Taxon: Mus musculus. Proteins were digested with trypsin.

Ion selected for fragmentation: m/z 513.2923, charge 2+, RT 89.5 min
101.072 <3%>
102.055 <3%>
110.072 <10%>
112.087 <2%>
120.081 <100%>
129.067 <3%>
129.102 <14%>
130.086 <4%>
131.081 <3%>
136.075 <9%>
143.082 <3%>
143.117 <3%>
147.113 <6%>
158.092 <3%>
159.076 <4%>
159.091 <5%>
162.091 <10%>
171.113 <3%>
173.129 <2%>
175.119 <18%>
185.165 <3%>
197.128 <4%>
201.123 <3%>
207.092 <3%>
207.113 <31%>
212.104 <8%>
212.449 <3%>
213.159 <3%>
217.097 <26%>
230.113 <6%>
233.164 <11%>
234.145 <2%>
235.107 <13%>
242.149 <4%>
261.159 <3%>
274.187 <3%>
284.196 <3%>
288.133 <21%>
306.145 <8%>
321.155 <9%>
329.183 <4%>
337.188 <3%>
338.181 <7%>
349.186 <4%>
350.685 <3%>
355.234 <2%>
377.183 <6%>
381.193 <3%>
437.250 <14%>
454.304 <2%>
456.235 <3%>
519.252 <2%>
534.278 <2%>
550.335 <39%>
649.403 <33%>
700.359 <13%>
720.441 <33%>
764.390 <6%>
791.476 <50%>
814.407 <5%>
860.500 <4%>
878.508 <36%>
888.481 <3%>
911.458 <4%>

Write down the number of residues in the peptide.
A total of 9 residues.

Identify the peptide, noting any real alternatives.
FSAAVLVYR
Confidence: 99%

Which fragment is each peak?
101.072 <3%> [n/a]
102.055 <3%> [n/a]
110.072 <10%> [n/a]
112.087 <2%> [imm R-NH3]
120.081 <100%> [imm F]
129.067 <3%> [n/a]
129.102 <14%> [n/a]
130.086 <4%> [n/a]
131.081 <3%> [internal SA-CO]
136.075 <9%> [imm Y]
143.082 <3%> [internal AA]
143.117 <3%> [internal AV-CO]
147.113 <6%> [n/a]
158.092 <3%> [y1-NH3+]
159.076 <4%> [internal SA]
159.091 <5%> [n/a]
162.091 <10%> [n/a]
171.113 <3%> [internal AV]
173.129 <2%> [n/a]
175.119 <18%> [y1+]
185.165 <3%> [internal VL-CO]
197.128 <4%> [n/a]
201.123 <3%> [n/a]
207.092 <3%> [n/a]
207.113 <31%> [a2+]
212.104 <8%> [internal SAA-H2O]
212.449 <3%> [n/a]
213.159 <3%> [internal VL]
217.097 <26%> [b2-H2O+]
230.113 <6%> [internal SAA]
233.164 <11%> [n/a]
234.145 <2%> [n/a]
235.107 <13%> [b2+]
242.149 <4%> [internal AAV]
261.159 <3%> [n/a]
274.187 <3%> [n/a]
284.196 <3%> [internal AVL]
288.133 <21%> [b3-H2O+]
306.145 <8%> [b3+]
321.155 <9%> [y2-NH3+]
329.183 <4%> [internal SAAV]
337.188 <3%> [n/a]
338.181 <7%> [y2+]
349.186 <4%> [a4+]
350.685 <3%> [n/a]
355.234 <2%> [internal AAVL]
377.183 <6%> [b4+]
381.193 <3%> [n/a]
437.250 <14%> [y3+]
454.304 <2%> [n/a]
456.235 <3%> [n/a]
519.252 <2%> [n/a]
534.278 <2%> [n/a]
550.335 <39%> [y4+]
649.403 <33%> [y5+]
700.359 <13%> [n/a]
720.441 <33%> [y6+]
764.390 <6%> [n/a]
791.476 <50%> [y7+]
814.407 <5%> [n/a]
860.500 <4%> [y8-H2O+]
878.508 <36%> [y8+]
888.481 <3%> [n/a]
911.458 <4%> [n/a]

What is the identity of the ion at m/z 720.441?
m/z 720.441 is identified as y6+, representing the last 6 residues (AVLVYR), charge 1+.

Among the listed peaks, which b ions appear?
b2, b3 and b4.

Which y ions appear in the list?
y1, y2, y3, y4, y5, y6, y7 and y8.